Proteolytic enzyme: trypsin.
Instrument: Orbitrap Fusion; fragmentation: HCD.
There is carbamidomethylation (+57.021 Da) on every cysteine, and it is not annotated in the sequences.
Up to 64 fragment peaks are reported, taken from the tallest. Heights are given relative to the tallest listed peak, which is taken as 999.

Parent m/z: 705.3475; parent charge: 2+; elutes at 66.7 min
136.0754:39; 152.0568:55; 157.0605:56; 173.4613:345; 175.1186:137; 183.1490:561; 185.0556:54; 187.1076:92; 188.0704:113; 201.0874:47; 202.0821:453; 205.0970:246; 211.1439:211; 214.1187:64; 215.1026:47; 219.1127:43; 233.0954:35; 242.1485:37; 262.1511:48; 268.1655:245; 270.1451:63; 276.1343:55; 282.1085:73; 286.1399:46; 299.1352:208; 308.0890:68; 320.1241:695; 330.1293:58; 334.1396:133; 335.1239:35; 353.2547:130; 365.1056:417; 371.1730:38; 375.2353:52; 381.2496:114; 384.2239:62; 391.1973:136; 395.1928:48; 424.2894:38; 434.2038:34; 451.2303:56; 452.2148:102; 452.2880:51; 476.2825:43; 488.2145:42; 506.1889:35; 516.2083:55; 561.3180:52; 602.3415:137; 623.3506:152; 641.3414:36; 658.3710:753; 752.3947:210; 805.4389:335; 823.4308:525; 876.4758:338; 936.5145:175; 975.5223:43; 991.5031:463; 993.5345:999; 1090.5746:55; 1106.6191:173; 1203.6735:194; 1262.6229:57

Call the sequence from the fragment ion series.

Precursor neutral mass is 1408.680 Da (m/z 705.3475, charge state 2+).

y ions in order from the C-terminus, measured from water plus a proton (19.018):
y1 175.1186: +156.1008 = R
y? 561.3180: +386.1994 = an open gap
y? 658.3710: +97.0530 = P
y? 805.4389: +147.0679 = F
y? 876.4758: +71.0369 = A
y? 991.5031: +115.0273 = D
y? 1090.5746: +99.0715 = V
y? 1262.6229: +172.0483 = a gap consistent with D + G
Difference between MH+ and the last y ion: 147.06 = F

b ladder from the N-terminus, baseline proton = 1.007:
b2 205.0970: +204.0897 = a gap consistent with F + G
b3 320.1241: +115.0271 = D

Between the cleavages of b 205.0970 and y 1262.6229, by the precursor mass: 57.02 = G

Combined: FGDVDAFP(386.1994 Da)R. These steps give only the mass of each gap.

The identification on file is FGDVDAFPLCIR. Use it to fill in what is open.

Gap 386.1994 -> LC[Carbamidomethyl]I (386.199)
Calculated mass 1408.681 Da; observed 1408.680 Da.

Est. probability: 0.99
Marked peaks:
m/z 175.1186: y1
m/z 205.0970: b2
m/z 286.1399: int. VDA
m/z 320.1241: b3
m/z 330.1293: int. DVD
m/z 334.1396: int. DAF
m/z 371.1730: int. PLC
m/z 516.2083: b5-18
m/z 561.3180: y4
m/z 641.3414: y5-17
m/z 658.3710: y5
m/z 805.4389: y6
m/z 876.4758: y7
m/z 991.5031: y8
m/z 1090.5746: y9
m/z 1262.6229: y11